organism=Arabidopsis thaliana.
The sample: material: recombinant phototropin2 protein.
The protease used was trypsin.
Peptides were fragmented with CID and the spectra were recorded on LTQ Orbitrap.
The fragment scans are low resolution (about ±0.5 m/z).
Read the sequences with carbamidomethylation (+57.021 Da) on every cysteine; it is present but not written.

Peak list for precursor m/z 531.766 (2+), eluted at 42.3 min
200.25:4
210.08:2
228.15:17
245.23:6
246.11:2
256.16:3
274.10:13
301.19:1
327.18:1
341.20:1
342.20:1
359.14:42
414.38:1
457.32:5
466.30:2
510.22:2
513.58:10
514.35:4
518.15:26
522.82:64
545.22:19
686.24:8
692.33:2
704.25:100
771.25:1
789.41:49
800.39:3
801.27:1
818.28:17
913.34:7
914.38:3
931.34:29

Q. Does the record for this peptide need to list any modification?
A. No modifications to list.

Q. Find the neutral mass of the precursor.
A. Computed: 1061.517 Da. Method: (m/z − 1.00728) × 2.

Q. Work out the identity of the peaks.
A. 228.15 = y2-NH3; 245.23 = y2; 256.16 = b3-H2O; 274.10 = b3; 341.20 = y3-H2O; 359.14 = y3; 518.15 = b5; 522.82 = precursor-H2O^2+; 545.22 = y4; 686.24 = b6-H2O; 692.33 = y5; 704.25 = b6; 789.41 = y6; 800.39 = b7-H2O; 818.28 = b7; 913.34 = b8-H2O; 931.34 = b8

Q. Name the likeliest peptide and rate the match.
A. DGTPFWNLL - 99%

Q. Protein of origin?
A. Phototropin-2 (PHOT2, P93025), residues 206 to 214 (other genes whose proteins hold it: 1).